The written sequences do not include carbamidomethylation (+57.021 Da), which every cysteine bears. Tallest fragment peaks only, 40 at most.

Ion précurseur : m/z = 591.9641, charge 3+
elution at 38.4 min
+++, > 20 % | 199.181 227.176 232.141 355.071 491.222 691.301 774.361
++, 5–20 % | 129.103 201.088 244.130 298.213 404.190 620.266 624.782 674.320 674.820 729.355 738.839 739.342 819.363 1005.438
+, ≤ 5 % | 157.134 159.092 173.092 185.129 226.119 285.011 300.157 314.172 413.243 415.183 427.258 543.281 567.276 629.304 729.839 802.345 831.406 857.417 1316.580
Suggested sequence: LLAEVDKWQAESGDGR, probability 0.99
Mods: none
Chemical formula: C76H120N22O27
Precursor error: +0.6 ppm
Backbone bonds with an ion: 12 of 15
From protein: Receptor-type tyrosine-protein phosphatase U (PTPRU, Q92729)
Protein positions: 1360-1375
Protein's organism: Homo sapiens
Measured neutral mass: 1772.870 Da
Residues the ladder does not order: G13-D14, G15-R16
Matched peaks:
157.134	int. LA-CO
159.092	Imm-W
173.092	int. AE-CO
185.129	int. LA
199.181	a2
201.088	int. AE
227.176	b2
232.141	y2
244.130	int. DK
298.213	b3
300.157	int. AEV
314.172	int. LAE
404.190	y4
413.243	int. LAEV
415.183	int. AEVD
427.258	b4
491.222	y5
567.276	y10++
620.266	y6
624.782	y11++
674.320	y12++
674.820	y12++ M+1
691.301	y7
729.839	y13-H2O++
738.839	y13++
739.342	y13++ M+1
774.361	y14++
819.363	y8
1005.438	y9

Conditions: The material is from Homo sapiens. The experiment used HCD for fragmentation.